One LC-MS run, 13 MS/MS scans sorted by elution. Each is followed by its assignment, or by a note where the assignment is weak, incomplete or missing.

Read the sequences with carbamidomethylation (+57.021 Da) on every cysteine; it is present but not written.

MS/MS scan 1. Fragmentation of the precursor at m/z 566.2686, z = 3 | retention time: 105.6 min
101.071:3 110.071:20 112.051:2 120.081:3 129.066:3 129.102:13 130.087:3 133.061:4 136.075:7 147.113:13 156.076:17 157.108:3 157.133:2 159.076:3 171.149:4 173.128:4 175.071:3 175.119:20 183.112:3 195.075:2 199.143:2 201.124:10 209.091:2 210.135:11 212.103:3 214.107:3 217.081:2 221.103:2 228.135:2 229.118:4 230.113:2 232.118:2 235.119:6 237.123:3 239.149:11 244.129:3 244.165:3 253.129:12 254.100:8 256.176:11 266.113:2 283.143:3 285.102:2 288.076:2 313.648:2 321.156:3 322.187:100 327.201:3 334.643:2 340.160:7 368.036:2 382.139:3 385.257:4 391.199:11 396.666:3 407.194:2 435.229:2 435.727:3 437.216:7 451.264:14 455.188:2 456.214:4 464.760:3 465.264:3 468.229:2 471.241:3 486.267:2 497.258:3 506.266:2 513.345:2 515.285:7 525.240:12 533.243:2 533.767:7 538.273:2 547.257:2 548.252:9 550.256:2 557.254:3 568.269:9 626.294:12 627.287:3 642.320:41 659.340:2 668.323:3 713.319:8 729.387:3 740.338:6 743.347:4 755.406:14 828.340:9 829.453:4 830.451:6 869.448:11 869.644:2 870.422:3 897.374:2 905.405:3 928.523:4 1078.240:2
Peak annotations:
y1 +H: 156.08
y2 +P: 253.13
y3 +S: 340.16
y5 +GQ: 525.24
y6 +T: 626.29
y6^2+: 313.65
y7 +S: 713.32
y8 +N(deam): 828.34
y15^3+: 533.24
b2 +VR: 256.18
b6: 642.32
b7 +L: 755.41
b8 +N: 869.45
b8^2+: 435.23
y2-H2O: 235.12
b2-NH3: 239.15
b2-NH3^2+: 120.08
imm Q: 101.07
imm H: 110.07
First choice: VRPSSDLNN(deam)STGQSPH, probability 0.98

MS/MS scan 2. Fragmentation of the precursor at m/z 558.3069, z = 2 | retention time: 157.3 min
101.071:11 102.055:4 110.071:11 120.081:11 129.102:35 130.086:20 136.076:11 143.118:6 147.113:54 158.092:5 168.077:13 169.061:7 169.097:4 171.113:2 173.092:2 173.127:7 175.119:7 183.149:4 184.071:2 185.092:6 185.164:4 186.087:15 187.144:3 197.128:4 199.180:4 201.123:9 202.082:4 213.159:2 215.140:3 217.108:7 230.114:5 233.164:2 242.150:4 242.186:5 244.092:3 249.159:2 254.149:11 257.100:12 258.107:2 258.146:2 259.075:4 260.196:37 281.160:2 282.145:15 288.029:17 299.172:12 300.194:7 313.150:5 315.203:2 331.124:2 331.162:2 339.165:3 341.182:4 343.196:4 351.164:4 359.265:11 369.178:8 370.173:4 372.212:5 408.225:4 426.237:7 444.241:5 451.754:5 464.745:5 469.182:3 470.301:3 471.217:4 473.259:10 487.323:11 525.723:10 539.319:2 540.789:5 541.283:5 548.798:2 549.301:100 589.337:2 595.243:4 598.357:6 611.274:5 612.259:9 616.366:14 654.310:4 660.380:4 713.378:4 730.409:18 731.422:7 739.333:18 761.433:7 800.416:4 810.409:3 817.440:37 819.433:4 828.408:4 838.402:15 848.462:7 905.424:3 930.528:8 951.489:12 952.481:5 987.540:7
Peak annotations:
y1 +K: 147.11
y2 +L: 260.20
y3 +V: 359.27
y4 +Q: 487.32
y5 +E: 616.37
y6 +N: 730.41
y7 +S: 817.44
y8 +L: 930.53
y9 +G: 987.54
b2 +QG: 186.09
b3 +L: 299.17
y1-H2O: 129.10
y1-NH3: 130.09
y2-H2O: 242.19
y4-NH3: 470.30
y5-H2O: 598.36
y6-NH3: 713.38
y7-NH3: 800.42
b2-H2O: 168.08
b2-NH3: 169.06
b3-H2O: 281.16
b3-NH3: 282.15
b4-NH3: 369.18
b6-H2O: 611.27
b6-NH3: 612.26
b7-H2O: 739.33
b8-H2O: 838.40
b9-H2O: 951.49
b9-NH3: 952.48
a1: 101.07
a2: 158.09
p-H2O^2+: 549.30
internal GL-CO: 143.12
internal GL: 171.11
internal LS-CO: 173.13
internal SN-H2O: 184.07
internal VL-CO: 185.16
internal LS: 201.12
internal SN: 202.08
internal VL: 213.16
internal EQ-CO: 230.11
internal NE: 244.09
internal EQ: 258.11
internal GLS: 258.15
internal SNE: 331.12
internal NEQV: 471.22
imm E: 102.06
First choice: QGLSNEQVLK, probability 0.99

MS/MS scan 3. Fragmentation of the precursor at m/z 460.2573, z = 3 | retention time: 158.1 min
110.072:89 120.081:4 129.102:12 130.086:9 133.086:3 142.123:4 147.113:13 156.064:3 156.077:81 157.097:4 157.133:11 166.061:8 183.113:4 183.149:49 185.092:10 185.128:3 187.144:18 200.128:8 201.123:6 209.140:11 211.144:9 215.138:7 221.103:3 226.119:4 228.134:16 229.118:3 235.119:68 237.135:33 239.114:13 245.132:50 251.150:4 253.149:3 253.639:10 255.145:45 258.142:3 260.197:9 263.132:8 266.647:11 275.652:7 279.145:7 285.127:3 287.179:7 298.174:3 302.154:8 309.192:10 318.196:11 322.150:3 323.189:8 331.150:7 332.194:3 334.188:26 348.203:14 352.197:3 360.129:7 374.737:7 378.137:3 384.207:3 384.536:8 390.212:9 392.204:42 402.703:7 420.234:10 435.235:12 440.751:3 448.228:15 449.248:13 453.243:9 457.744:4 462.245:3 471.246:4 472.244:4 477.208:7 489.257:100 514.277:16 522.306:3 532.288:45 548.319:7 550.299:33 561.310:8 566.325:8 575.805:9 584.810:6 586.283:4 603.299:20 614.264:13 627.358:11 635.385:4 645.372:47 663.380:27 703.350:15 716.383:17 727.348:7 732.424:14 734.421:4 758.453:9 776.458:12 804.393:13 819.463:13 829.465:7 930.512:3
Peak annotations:
y1 +H: 156.08
y2 +V: 255.15
y3 +H: 392.20
y4 +P: 489.26
y4^2+: 245.13
y5 +N: 603.30
y5^2+: 302.15
y6 +L: 716.38
y7 +I: 829.47
y8 +T: 930.51
y10^2+ +HT: 584.81
y10^3+: 390.21
b2 +PI: 211.14
b3 +H: 348.20
b4 +T: 449.25
b5 +T: 550.30
b5^2+: 275.65
b6 +I: 663.38
b6^2+: 332.19
b7 +L: 776.46
y2-H2O: 237.14
y4-H2O: 471.25
y10-H2O^2+: 575.81
b5-H2O: 532.29
b5-H2O^2+: 266.65
b6-H2O: 645.37
b6-H2O^2+: 323.19
b7-H2O: 758.45
a2: 183.15
a5: 522.31
a6: 635.39
internal TI-CO: 187.14
internal TI: 215.14
internal HT-H2O: 221.10
internal LN: 228.13
internal PH: 235.12
internal HT: 239.11
internal IH: 251.15
internal PHV: 334.19
internal IHT: 352.20
internal NPHV: 448.23
internal IHTT: 453.24
internal LNPH: 462.25
imm H: 110.07
First choice: PIHTTILNPHVH, probability 0.99

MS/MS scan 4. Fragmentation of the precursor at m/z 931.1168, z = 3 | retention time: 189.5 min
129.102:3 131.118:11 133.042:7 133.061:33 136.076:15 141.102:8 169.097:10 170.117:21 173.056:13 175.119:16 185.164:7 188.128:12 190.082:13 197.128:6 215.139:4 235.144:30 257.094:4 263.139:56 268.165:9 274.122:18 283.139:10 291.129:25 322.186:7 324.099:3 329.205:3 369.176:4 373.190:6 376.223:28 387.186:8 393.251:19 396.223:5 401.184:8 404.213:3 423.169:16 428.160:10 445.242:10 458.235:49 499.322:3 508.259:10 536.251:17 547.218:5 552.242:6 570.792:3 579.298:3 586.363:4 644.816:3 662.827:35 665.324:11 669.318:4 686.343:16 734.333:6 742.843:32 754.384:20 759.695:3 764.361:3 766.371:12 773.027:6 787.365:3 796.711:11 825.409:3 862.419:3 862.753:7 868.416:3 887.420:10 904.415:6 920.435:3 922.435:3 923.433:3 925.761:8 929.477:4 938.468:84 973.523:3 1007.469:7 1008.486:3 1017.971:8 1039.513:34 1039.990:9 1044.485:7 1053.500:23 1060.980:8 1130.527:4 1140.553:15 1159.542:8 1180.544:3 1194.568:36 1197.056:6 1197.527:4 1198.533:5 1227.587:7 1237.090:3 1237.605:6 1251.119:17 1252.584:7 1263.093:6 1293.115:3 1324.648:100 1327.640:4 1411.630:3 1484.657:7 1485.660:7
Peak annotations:
y1 +R: 175.12
y4 +PAD: 458.24
y7 +PAQ: 754.38
y9 +PS: 938.47
y10 +T: 1039.51
y11 +T: 1140.55
y11^2+: 570.79
y12 +S: 1227.59
y13 +P: 1324.65
y13^2+: 662.83
y14^2+ +C: 742.84
y14-NH3^2+: 734.33
b16-NH3^2+: 868.42
internal VLC: 373.19
internal YVL: 376.22
internal PSTT: 387.19
internal YVLC: 536.25
imm C(cam): 133.04
imm Y: 136.08
First choice: (carb)-AAEVHPAGRYVLCPSTTPSPAQPADR, probability 0.90

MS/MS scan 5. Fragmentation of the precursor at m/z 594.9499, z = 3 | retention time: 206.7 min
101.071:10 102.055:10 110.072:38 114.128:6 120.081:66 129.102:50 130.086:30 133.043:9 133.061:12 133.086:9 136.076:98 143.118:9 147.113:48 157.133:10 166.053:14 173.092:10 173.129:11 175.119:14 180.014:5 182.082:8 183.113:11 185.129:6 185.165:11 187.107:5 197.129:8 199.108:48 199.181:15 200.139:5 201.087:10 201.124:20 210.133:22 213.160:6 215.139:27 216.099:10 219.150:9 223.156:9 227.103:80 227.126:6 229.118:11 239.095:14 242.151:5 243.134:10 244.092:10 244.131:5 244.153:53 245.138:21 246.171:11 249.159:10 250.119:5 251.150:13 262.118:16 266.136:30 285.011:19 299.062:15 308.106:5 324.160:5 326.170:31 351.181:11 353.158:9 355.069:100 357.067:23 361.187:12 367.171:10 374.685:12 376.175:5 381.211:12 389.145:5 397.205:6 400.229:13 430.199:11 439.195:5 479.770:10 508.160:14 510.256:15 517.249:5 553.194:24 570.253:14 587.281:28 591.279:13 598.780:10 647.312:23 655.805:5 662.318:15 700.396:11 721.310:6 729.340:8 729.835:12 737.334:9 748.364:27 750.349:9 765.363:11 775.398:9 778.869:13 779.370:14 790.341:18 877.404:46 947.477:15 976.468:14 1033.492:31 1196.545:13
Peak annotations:
y1 +K: 147.11
y3 +AY: 381.21
y4 +E: 510.26
y5 +H: 647.31
y5^2+: 324.16
y6 +T: 748.36
y6^2+: 374.69
y7 +E: 877.40
y8 +V: 976.47
y9 +G: 1033.49
y9^2+: 517.25
y10 +Y: 1196.55
y10^2+: 598.78
y11^2+ +N: 655.81
y12^2+ +F: 729.34
y13^2+ +V: 778.87
b2 +PE: 227.10
b3 +V: 326.17
b5 +FN: 587.28
b6 +Y: 750.35
b13^2+: 737.33
y1-H2O: 129.10
y1-NH3: 130.09
y7-H2O^2+: 430.20
b5-NH3: 570.25
b7-NH3: 790.34
a2: 199.11
internal EA-CO: 173.09
internal EA: 201.09
internal EV-CO: 201.12
internal EV: 229.12
internal FN: 262.12
internal VFN: 361.19
internal THEA: 439.20
imm E: 102.06
imm H: 110.07
imm F: 120.08
imm Y: 136.08
y13^2+ isotope: 779.37
First choice: PEVFNYGVETHEAYK, probability 0.99

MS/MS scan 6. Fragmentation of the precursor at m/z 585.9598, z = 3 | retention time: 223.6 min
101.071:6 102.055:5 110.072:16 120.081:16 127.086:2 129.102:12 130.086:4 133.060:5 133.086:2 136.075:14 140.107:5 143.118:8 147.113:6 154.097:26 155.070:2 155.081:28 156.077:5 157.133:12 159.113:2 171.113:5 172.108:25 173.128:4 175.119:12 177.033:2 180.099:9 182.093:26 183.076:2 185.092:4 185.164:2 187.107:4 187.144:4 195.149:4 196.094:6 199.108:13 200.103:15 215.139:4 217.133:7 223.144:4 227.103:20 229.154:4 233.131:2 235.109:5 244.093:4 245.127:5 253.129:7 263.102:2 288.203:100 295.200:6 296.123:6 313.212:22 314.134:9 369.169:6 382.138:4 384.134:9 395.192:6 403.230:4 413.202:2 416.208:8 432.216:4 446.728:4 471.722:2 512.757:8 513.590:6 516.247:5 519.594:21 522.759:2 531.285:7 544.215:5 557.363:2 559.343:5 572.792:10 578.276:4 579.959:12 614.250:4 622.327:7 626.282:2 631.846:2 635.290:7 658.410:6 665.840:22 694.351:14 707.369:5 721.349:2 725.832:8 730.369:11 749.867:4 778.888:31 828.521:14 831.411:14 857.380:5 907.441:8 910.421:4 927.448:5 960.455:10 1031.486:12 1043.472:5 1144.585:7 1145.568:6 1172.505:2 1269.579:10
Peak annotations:
y1 +R: 175.12
y2 +L: 288.20
y3 +D: 403.23
y4 +Q: 531.29
y5 +Y: 694.35
y6 +H: 831.41
y6^2+: 416.21
y7 +E: 960.46
y8 +A: 1031.49
y8^2+: 516.25
y9 +L: 1144.59
y9^2+: 572.79
y10^2+ +V: 622.33
y11^2+ +S: 665.84
y12^2+ +E: 730.37
y13^2+ +P: 778.89
y13^3+: 519.59
b2 +QA: 200.10
y7-H2O^2+: 471.72
y12-H2O^2+: 721.35
b2-H2O: 182.09
b2-NH3: 183.08
b7-H2O: 707.37
b9-H2O: 907.44
b10-H2O^2+: 522.76
b13-H2O^2+: 725.83
a1: 101.07
a2: 172.11
p-H2O^3+: 579.96
internal SV-CO: 159.11
internal SV: 187.11
internal PE-CO: 199.11
internal PE: 227.10
internal QD: 244.09
internal PES-H2O: 296.12
internal PES: 314.13
internal PESV: 413.20
internal HYQD: 544.22
imm E: 102.06
imm H: 110.07
imm Y: 136.08
First choice: QAPESVLAEHYQDLR, probability 0.99

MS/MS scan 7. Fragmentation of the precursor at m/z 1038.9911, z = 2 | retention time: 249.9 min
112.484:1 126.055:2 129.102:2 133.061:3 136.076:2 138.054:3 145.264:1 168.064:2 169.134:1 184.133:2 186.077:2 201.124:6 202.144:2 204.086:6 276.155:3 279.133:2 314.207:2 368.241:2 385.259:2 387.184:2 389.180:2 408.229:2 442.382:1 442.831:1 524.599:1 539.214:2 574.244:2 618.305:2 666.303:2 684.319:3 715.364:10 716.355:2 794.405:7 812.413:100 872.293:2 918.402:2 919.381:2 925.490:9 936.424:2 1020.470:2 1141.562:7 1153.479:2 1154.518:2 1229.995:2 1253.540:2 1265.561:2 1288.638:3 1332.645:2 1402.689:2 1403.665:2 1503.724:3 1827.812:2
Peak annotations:
y2 +EK: 276.16
y6: 618.31
y7 +P: 715.36
y8 +P: 812.41
y9 +I: 925.49
y11 +TD: 1141.56
y12 +F: 1288.64
y13 +N: 1402.69
y14 +T: 1503.72
b6: 574.24
b12: 1265.56
y1-H2O: 129.10
y3-H2O: 387.18
y8-H2O: 794.41
b9-H2O: 918.40
b9-NH3: 919.38
First choice: SSGNDLTNFTDIPPGGVEEK, probability 0.90

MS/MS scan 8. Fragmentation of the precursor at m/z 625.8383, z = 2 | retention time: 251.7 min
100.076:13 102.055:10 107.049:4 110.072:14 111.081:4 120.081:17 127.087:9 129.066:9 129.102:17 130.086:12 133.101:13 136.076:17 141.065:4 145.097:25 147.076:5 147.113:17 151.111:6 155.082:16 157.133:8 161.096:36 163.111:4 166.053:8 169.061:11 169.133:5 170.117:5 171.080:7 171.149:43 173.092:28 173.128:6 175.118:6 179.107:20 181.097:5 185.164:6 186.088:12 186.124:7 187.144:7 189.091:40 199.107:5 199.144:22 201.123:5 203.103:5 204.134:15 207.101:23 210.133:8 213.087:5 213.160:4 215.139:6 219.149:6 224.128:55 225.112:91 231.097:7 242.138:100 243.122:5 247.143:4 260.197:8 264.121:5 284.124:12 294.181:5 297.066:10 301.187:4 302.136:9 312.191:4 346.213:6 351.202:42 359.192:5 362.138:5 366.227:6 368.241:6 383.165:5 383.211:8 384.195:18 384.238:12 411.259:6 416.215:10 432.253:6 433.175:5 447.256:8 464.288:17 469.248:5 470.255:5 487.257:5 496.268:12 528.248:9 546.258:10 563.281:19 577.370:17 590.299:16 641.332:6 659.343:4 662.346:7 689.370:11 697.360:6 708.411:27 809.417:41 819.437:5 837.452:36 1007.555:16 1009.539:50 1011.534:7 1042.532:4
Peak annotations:
y1 +K: 147.11
y2 +G: 204.13
y3 +F: 351.20
y4 +I: 464.29
y5 +L: 577.37
y6 +M: 708.41
y7 +E: 837.45
y9 +AT: 1009.54
y1-H2O: 129.10
y1-NH3: 130.09
y2-H2O: 186.12
y4-NH3: 447.26
y7-H2O: 819.44
y9-H2O^2+: 496.27
imm E: 102.06
imm F: 120.08
First choice: (ac)-AKATEMLIFGK, probability 0.80; else AK(ac)ATEMLIFGK, probability 0.10
The fragments leave the site open.

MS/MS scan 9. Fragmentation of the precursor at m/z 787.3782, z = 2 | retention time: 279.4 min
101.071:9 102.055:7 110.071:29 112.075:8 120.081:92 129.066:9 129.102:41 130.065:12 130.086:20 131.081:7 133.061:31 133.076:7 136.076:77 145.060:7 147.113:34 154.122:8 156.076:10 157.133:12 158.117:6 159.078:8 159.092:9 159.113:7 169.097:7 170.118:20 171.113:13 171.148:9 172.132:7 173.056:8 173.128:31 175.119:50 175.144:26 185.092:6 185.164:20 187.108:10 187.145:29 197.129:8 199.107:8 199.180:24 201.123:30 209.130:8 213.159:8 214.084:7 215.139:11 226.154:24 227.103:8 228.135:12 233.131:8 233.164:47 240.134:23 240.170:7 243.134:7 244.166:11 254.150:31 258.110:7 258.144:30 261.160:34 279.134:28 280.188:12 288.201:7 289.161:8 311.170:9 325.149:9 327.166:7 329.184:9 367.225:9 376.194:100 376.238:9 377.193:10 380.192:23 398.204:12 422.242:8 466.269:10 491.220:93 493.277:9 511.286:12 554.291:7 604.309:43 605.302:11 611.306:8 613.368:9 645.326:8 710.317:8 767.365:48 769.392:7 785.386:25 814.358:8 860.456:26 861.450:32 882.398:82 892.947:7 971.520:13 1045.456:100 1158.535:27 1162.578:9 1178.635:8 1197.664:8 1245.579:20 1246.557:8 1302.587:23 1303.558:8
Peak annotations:
y1 +R: 175.12
y2 +N: 289.16
y3 +S: 376.19
y4 +N(deam): 491.22
y5 +I: 604.31
y6 +Y: 767.37
y7 +D: 882.40
y8 +Y: 1045.46
y9 +L: 1158.54
y10 +S: 1245.58
y11 +G: 1302.59
b2 +AS: 159.08
b4 +LG: 329.18
b3-H2O: 254.15
b4-H2O: 311.17
b5-H2O: 398.20
b6-H2O: 511.29
a2: 131.08
a3: 244.17
internal SLG-H2O: 240.13
internal SLG: 258.14
imm Y: 136.08
First choice: ASLGSLYDYIN(deam)SNR, probability 0.98

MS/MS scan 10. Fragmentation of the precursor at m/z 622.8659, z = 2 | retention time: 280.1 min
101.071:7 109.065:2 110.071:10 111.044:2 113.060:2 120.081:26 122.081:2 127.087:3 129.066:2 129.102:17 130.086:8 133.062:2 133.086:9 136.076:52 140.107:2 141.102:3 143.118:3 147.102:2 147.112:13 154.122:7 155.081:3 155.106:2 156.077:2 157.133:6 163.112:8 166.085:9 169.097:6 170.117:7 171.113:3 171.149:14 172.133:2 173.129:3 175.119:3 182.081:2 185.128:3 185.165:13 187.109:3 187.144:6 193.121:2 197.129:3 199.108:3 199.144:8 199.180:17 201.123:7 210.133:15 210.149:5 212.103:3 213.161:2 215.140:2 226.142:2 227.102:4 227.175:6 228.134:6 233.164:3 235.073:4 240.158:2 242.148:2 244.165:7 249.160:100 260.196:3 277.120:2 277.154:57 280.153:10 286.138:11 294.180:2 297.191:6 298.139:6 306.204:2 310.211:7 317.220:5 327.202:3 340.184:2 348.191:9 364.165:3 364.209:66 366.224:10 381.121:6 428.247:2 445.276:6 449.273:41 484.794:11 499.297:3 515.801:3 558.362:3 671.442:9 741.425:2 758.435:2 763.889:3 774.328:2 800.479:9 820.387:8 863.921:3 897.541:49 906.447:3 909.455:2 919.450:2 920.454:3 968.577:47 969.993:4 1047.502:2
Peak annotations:
y1 +K: 147.11
y2 +L: 260.20
y3 +G: 317.22
y4 +Q: 445.28
y5 +L: 558.36
y6 +I: 671.44
y7 +E: 800.48
y8 +P: 897.54
y8^2+: 449.27
y9 +A: 968.58
y9^2+: 484.79
b2 +YI: 277.15
b3 +A: 348.19
y1-H2O: 129.10
y1-NH3: 130.09
y4-NH3: 428.25
a2: 249.16
internal AP-CO: 141.10
internal GL-CO: 143.12
internal IA-CO: 157.13
internal AP: 169.10
internal GL: 171.11
internal IA: 185.13
internal PE-CO: 199.11
internal IL-CO: 199.18
internal PE: 227.10
internal IL: 227.18
internal LQ: 242.15
internal APE: 298.14
internal PEI: 340.18
imm Q: 101.07
imm Y: 136.08
First choice: YIAPEILQGLK, probability 0.99

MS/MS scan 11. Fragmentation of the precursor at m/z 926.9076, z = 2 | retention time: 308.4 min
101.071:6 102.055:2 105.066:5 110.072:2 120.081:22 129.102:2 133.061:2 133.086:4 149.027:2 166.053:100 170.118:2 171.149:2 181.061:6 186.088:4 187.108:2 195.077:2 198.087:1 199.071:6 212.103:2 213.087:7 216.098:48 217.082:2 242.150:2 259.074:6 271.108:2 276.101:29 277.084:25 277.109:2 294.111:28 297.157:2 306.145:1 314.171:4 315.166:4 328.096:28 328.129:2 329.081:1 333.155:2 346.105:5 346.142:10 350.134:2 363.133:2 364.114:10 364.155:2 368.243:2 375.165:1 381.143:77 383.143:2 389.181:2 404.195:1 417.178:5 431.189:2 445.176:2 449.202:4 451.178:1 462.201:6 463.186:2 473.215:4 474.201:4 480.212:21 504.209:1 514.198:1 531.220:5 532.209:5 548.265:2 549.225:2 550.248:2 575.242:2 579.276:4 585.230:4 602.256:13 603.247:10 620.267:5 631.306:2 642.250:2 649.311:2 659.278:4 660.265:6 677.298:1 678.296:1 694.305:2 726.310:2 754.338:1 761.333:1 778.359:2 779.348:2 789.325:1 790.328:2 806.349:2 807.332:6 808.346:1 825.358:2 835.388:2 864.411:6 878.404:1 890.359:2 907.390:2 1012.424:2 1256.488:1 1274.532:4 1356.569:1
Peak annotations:
y1 +M(ox): 166.05
y2 +Q: 294.11
y3 +S: 381.14
y4 +V: 480.21
y5 +V: 579.28
y6 +D: 694.31
b2 +ES: 217.08
b5 +FAN: 549.23
b6 +A: 620.27
b12: 1274.53
y2-H2O: 276.10
y2-NH3: 277.08
y3-H2O: 363.13
y3-NH3: 364.11
y4-H2O: 462.20
y4-NH3: 463.19
y8-CH4SO: 864.41
b2-H2O: 199.07
b3-H2O: 346.14
b4-H2O: 417.18
b5-H2O: 531.22
b5-NH3: 532.21
b6-H2O: 602.26
b7-H2O: 659.28
b7-NH3: 660.27
b8-H2O: 806.35
b8-NH3: 807.33
b9-H2O: 907.39
b13-NH3: 1356.57
a1: 102.06
internal AN: 186.09
internal VS: 187.11
internal SQ-H2O: 198.09
internal SQ: 216.10
internal VSQ-H2O: 297.16
internal SFA: 306.15
internal DVV: 314.17
internal VSQ: 315.17
internal FAN: 333.16
internal SFD: 350.13
internal FANA: 404.20
internal SFDV: 449.20
internal TSFD: 451.18
imm Q: 101.07
imm F: 120.08
First choice: ESFANAGFTSFDVVSQM(ox), probability 0.99

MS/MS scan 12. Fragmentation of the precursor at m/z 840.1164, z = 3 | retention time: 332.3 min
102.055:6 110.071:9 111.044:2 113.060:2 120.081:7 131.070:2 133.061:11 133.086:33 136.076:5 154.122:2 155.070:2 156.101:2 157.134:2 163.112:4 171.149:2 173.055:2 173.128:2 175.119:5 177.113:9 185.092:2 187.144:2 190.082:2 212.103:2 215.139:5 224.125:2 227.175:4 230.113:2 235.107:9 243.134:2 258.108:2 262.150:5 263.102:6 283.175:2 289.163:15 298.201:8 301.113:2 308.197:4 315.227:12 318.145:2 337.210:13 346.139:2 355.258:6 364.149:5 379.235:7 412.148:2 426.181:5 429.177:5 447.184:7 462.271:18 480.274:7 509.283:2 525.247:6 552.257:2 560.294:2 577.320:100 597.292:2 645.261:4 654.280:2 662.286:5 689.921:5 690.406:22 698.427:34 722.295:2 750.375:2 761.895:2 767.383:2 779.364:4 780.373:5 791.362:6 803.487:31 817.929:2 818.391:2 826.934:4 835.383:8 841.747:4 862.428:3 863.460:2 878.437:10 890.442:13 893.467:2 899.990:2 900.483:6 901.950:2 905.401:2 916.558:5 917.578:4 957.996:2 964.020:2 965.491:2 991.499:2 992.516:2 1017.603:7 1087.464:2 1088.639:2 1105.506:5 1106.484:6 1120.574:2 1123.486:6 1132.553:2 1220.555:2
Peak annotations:
y1 +R: 175.12
y4 +PHA: 480.27
y5 +P: 577.32
y5^2+: 289.16
y6 +I: 690.41
y7 +L: 803.49
y8 +I: 916.56
y9 +T: 1017.60
y10 +A: 1088.64
y13^2+ +PPL: 698.43
b2 +N(deam)F: 263.10
b3 +T: 364.15
b6 +TQE: 722.30
b7 +L: 835.38
b10 +SSN: 1123.49
b11 +P: 1220.56
y5-NH3: 560.29
y13-NH3^2+: 689.92
b3-H2O: 346.14
b4-H2O: 447.18
b8-NH3: 905.40
a2: 235.11
internal TI-CO: 187.14
internal NP: 212.10
internal TI: 215.14
internal IL: 227.18
internal TQ: 230.11
internal EL: 243.13
internal QE: 258.11
internal PPL: 308.20
internal PPLA: 379.24
imm E: 102.06
imm H: 110.07
imm F: 120.08
First choice: N(deam)FTTQELSSNPPLATILIPPHAR, probability 0.99

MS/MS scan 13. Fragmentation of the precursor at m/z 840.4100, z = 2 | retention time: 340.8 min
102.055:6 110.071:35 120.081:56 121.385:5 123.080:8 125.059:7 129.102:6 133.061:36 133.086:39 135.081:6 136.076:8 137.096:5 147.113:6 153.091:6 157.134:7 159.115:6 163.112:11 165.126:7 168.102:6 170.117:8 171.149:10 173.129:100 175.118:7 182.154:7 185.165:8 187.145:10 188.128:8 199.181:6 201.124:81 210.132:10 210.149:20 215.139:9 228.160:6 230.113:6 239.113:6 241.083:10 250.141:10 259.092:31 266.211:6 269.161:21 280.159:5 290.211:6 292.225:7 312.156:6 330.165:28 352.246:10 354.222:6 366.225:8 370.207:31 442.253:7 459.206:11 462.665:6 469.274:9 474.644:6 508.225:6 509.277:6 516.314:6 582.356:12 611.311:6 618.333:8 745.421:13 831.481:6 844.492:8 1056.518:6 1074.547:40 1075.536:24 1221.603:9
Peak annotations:
y2 +HL: 269.16
y3 +T: 370.21
y4 +V: 469.27
y5 +L: 582.36
y6 +Y: 745.42
y7 +V: 844.49
y9 +N(deam)D: 1074.55
y10 +F: 1221.60
y10^2+: 611.31
b2 +SL: 201.12
b3 +E: 330.17
b4 +E: 459.21
y9-H2O: 1056.52
b3-H2O: 312.16
a2: 173.13
internal TH: 239.11
internal EE-H2O: 241.08
internal EE: 259.09
imm E: 102.06
imm H: 110.07
imm F: 120.08
imm Y: 136.08
First choice: SLEEFN(deam)DVYLVTHL, probability 0.99

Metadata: Origin (species): Homo sapiens. Kinase enrichment with multidrug inhibitor beads (MIB), tryptic digestion, LC-MS/MS on a 2 m monolithic silica-C18 column with a Q Exactive, data-dependent acquisition. Sample details: extract: multidrug inhibitor bead kinase enrichment; method: 2 m monolithic silica-C18 column, Q Exactive. MS/MS fragmentation: HCD.